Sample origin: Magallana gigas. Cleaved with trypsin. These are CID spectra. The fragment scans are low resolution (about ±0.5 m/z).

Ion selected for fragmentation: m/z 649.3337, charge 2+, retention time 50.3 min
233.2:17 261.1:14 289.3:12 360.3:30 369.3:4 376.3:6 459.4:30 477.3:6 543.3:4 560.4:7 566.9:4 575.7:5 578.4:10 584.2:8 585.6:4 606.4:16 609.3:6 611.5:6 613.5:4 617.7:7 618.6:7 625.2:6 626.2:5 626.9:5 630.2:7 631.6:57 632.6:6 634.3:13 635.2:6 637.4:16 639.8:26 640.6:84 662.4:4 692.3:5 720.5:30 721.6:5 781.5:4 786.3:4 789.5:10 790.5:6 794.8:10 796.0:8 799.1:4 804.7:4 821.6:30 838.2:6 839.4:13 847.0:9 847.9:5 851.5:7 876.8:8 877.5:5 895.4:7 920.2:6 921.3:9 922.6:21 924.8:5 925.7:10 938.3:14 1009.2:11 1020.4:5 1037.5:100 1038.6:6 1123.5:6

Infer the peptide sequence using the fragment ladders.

Converting the precursor at m/z 649.3337 (2+) to neutral mass gives 1296.653 Da.

Starting from water plus a proton (19.018), the y series reads from the C-terminus:
y2 289.3: +270.3 = possibly N + R (order not shown)
y3 360.3: +71.0 = A
y4 459.4: +99.1 = V
y5 606.4: +147.0 = F
y6 720.5: +114.1 = N
y7 821.6: +101.1 = T
y8 922.6: +101.0 = T
y9 1037.5: +114.9 = D
The last y ion falls 260.2 short of MH+, which corresponds to possibly E + M, or F + L/I, or L/I + M(+15.99), or P + Y (order not shown)

Here is the b series, read from the N-terminus and starting from a proton (1.007):
b2 261.1: +260.1 = possibly E + M, or F + L/I, or L/I + M(+15.99), or P + Y (order not shown)
b3 376.3: +115.2 = D
b4 477.3: +101.0 = T
b5 578.4: +101.1 = T
b6 692.3: +113.9 = N
b7 839.4: +147.1 = F
b ion 1123.5: +284.1 = possibly F + H, or H + M(+15.99), or K/Q + R (order not shown)
Step from the final b ion to the whole peptide (MH+ - H2O): 156.1 = R

Given the precursor mass, the b ion at 1123.5 and the y ion at 289.3 break bonds that are 114.1 apart: N

These steps get as far as (260.1 Da)DTTNFVANR, leaving the gaps open.

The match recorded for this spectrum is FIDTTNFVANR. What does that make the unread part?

Gap 260.1 -> FI (260.152)
Whole peptide: calculated 1296.646 Da, measured 1296.653.

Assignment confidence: 0.99
Annotated peaks:
1037.5  y9
640.6  precursor-18^2
360.3  y3
720.5  y6
821.6  y7
459.4  y4
922.6  y8
233.2  a2
606.4  y5
261.1  b2
839.4  b7
289.3  y2
578.4  b5
560.4  b5-18
477.3  b4
1038.6  y9 iso1
376.3  b3
1123.5  b10
721.6  y6 iso1
692.3  b6